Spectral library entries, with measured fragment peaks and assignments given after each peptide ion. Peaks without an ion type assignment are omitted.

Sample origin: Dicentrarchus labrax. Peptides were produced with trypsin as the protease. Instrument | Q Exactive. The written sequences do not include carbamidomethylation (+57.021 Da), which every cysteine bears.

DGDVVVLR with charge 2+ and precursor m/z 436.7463
86.097=100.0 imm(L/I)
72.081=43.0 imm(V)
486.339=21.8 y4
175.119=19.9 y1
288.082=17.2 b3
387.271=10.2 y3
88.040=8.8 a1
173.056=8.0 b2
171.149=5.7 int. VV-CO
288.203=5.3 y2
158.092=4.4 y1-NH3
145.061=4.0 a2
585.407=3.9 y5
112.087=3.4 imm(R-NH3)
199.144=2.8 int. VV
271.176=2.7 y2-NH3
Assignment confidence: confident

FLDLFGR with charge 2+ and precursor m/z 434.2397
120.081=100.0 imm(F)
86.097=39.8 imm(L/I)
233.165=37.9 a2
607.319=34.1 y5
492.293=17.2 y4
379.208=9.8 y3
261.160=6.5 b2
175.119=4.6 y1
376.186=4.5 b3
720.404=4.3 y6
229.118=4.0 int. LD
362.182=3.8 y3-NH3
232.140=3.2 y2
158.092=2.8 y1-NH3
201.123=2.5 int. LD-CO
215.114=2.5 y2-NH3
112.087=1.3 imm(R-NH3)
Assignment confidence: confident

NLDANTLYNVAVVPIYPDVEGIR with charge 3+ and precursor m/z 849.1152
1158.616=100.0 y10
785.415=31.7 y7
948.478=20.6 y8
573.336=20.2 y5
183.149=19.8 int. PI-CO
200.139=17.9 a2
211.144=15.3 int. PI
228.134=12.6 b2
1257.683=9.2 y11
1019.480=9.0 b9
345.224=8.8 y3
278.114=5.8 int. YN
1061.562=5.8 y9
1356.751=5.6 y12
1189.584=5.5 b11
742.373=5.1 b7
1002.455=5.0 b9-NH3
1118.546=4.9 b10
374.207=4.8 int. PIY
579.811=4.8 y10 2+
1172.560=4.3 b11-NH3
725.344=4.0 b7-NH3
175.119=3.9 y1
1427.786=3.8 y13
888.408=3.5 b8-NH3
343.161=3.5 b3
905.438=3.1 b8
1101.524=2.7 b10-NH3
688.366=2.6 y6
414.198=2.4 b4
629.288=2.3 b6
474.743=2.2 y8 2+
1141.594=2.2 y10-NH3
285.155=2.2 int. NVA
474.265=2.1 y4
312.155=2.0 int. PDV
1288.648=2.0 b12
768.387=1.9 y7-NH3
724.362=1.9 b7-H2O
211.108=1.8 b2-NH3
393.211=1.8 y7 2+
528.242=1.6 b5
186.124=1.6 int. NV-CO
197.128=1.6 int. VP
1271.632=1.5 b12-NH3
887.425=1.5 b8-H2O
1001.468=1.5 b9-H2O
214.119=1.4 int. NV
377.182=1.4 int. YNV
402.162=1.4 int. DANT
1171.575=1.4 b11-H2O
441.198=1.3 int. PDVE
Assignment confidence: confident

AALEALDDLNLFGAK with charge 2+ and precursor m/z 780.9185
992.508=100.0 y9
422.241=67.0 y4
1176.630=63.8 y11
1105.591=61.1 y10
314.172=57.7 int. ALE
243.135=57.3 int. LE
256.166=53.6 b3
535.325=38.5 y5
275.172=37.9 y3
120.081=34.9 imm(F)
385.209=34.3 b4
456.247=32.5 b5
762.453=32.2 y7
649.367=31.9 y6
215.140=31.7 int. LE-CO
147.113=31.5 y1
143.082=30.8 b2
877.478=30.4 y8
185.129=27.1 int. AL
343.162=25.6 int. DLN
129.103=21.1 y1-H2O
157.134=20.9 int. AL-CO
115.087=20.7 a2
1306.680=19.2 y12 13C
201.088=18.5 int. EA
1305.669=17.3 y12
428.252=15.1 a5
357.214=15.0 a4
130.087=12.9 y1-NH3
458.189=12.6 int. DDLN
367.199=12.6 b4-H2O
228.135=10.4 int. LN
344.146=10.1 int. LDD
296.163=9.4 int. ALE-H2O
229.119=8.6 int. LD
218.151=8.4 y2
Assignment confidence: confident

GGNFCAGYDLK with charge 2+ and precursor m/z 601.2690
87.056=100.0 a2
666.345=79.5 y6
260.197=74.0 y2
595.307=61.8 y5
129.102=59.4 y1-H2O
229.093=58.7 b3
86.097=58.2 imm(L/I)
147.113=57.2 y1
826.375=55.7 y7
120.081=52.5 imm(F)
136.076=48.4 imm(Y)
115.050=44.8 b2
84.081=36.8 imm(K-NH3)
376.161=35.0 b4
130.086=31.7 y1-NH3
375.223=27.7 y3
234.123=26.1 int. NF-CO
336.118=20.5 int. GYD
262.118=19.1 int. NF
348.166=18.5 a4
172.071=17.4 int. GN
538.289=15.6 y4
407.157=14.1 int. AGYD
88.040=13.2 imm(D)
129.066=12.1 int. AG
973.443=11.2 y8
101.071=10.9 int. AG-CO
809.343=10.8 y7-NH3
319.140=9.9 int. GNF
232.075=9.4 int. CA
242.186=8.2 y2-H2O
308.105=7.8 int. FC
Assignment confidence: confident